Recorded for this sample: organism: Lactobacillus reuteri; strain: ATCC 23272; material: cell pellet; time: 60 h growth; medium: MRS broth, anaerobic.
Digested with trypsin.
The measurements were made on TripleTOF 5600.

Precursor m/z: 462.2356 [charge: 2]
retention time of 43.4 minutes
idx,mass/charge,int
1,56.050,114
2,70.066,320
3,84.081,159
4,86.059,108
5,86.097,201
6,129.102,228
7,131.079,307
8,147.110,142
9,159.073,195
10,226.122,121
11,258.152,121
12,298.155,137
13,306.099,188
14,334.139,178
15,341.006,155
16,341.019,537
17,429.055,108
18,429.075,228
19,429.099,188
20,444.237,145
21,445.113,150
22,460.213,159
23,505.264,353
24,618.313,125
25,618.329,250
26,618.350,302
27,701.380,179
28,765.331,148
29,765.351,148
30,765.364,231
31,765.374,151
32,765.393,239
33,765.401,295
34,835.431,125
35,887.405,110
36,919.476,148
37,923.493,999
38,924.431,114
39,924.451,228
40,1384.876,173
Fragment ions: 147.110 [y1 +K], 505.264 [y5], 618.350 [y6 +L], 765.374 [y7 +M(+15.99)], 159.073 [b2 +SA], 306.099 [b3 +M(+15.99)], 129.102 [y1-H2O], 701.380 [y7-CH4SO], 131.079 [a2], 84.081 [immonium K-NH3], 86.097 [immonium L/I]
Ranking:
* SAM(+15.99)LSGVDK	0.99
Mods: oxidation on M3; Calculated monoisotopic mass: 922.4430 Da; Intensity explained: 28%; Protein: Chaperonin GroEL (groEL, A5VIE9); Location: 13-21; Organism: Limosilactobacillus reuteri; Measured neutral mass: 922.457 Da; Residues whose order the peaks leave open: S1-A2, S5-D8